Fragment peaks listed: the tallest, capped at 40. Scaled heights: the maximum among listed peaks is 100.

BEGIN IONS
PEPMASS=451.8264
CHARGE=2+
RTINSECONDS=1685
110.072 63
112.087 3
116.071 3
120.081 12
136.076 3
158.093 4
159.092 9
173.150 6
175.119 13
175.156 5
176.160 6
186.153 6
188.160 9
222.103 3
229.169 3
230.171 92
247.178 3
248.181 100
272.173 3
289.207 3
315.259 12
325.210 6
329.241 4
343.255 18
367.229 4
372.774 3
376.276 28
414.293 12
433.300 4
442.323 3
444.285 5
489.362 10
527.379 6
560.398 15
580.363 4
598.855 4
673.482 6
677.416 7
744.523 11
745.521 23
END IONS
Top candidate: no confident match
Measured neutral mass: 901.638 Da

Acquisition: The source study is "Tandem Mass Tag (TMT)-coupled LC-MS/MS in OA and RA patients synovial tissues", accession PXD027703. In terms of species, the sample is from Homo sapiens. The sample: run type: fraction series; material: synovial tissue; mixed groups: rheumatoid arthritis pools and osteoarthritis pools; extract: high pH reversed-phase peptide fraction. The protease here was trypsin. Spectra were recorded on Q Exactive using HCD fragmentation.